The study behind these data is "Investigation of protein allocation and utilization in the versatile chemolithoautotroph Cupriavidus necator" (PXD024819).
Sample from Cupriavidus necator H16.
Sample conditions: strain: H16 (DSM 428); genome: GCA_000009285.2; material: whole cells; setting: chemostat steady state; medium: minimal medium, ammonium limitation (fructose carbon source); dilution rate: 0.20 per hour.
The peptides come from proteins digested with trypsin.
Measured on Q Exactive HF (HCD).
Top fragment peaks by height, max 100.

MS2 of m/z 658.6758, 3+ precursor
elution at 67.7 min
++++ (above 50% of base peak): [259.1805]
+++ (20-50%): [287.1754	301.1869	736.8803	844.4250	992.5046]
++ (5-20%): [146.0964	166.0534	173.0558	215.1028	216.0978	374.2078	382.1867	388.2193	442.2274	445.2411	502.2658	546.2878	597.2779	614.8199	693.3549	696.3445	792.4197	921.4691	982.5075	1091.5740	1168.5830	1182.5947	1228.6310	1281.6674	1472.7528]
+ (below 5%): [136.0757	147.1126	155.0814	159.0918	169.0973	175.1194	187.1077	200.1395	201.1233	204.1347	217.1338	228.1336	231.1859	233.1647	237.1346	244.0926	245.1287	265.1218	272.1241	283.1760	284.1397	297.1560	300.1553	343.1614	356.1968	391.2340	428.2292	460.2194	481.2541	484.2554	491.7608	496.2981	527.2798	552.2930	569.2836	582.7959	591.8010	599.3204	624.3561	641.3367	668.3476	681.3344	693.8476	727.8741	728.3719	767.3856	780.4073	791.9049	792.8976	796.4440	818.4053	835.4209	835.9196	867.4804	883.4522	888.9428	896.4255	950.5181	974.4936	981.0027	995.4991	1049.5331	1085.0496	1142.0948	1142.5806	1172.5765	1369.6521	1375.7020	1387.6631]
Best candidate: [Delta:H(2)C(2)]-FLSQPFHVAEVFTGSPGK 0.65
Precursor neutral mass: 1973.006 Da
Ion assignments: y(1) 147.1126 | y(2) 204.1347 | y(3) 301.1869 | y(4) 388.2193 | y(5) 445.2411 | y(6) 546.2878 | y(7) 693.3549 | y(8) 792.4197 | y(9) 921.4691 | y(10) 992.5046 | y(11) 1091.5740 | y(12) 1228.6310 | y(12)^2+ 614.8199 | y(13) 1375.7020 | y(14) 1472.7528 | y(14)^2+ 736.8803 | y(16)^2+ 844.4250 | b(2) 287.1754 | b(3) 374.2078 | b(4) 502.2658 | b(5) 599.3204 | b(7) 883.4522 | b(7)^2+ 442.2274 | b(8) 982.5075 | b(8)^2+ 491.7608 | b(9)^2+ 527.2798 | b(10) 1182.5947 | b(10)^2+ 591.8010 | b(11) 1281.6674 | b(11)^2+ 641.3367 | y(2)-NH3 187.1077 | y(3)-H2O 283.1760 | y(10)-H2O 974.4936 | y(14)-H2O^2+ 727.8741 | y(15)-H2O^2+ 791.9049 | y(16)-H2O^2+ 835.4209 | y(16)-NH3^2+ 835.9196 | b(3)-H2O 356.1968 | b(4)-H2O 484.2554 | b(6)-H2O 728.3719 | b(10)-H2O^2+ 582.7959 | a(1) 146.0964 | a(2) 259.1805 | internal PG 155.0814 | internal LS 201.1233 | internal SQ 216.0978 | internal PF-CO 217.1338 | internal HV 237.1346 | internal PF 245.1287 | internal VAE 300.1553 | internal TGSP 343.1614 | internal PFH 382.1867 | internal SQPF 460.2194 | internal PFHV 481.2541 | internal PFHVA 552.2930 | internal PFHVAE 681.3344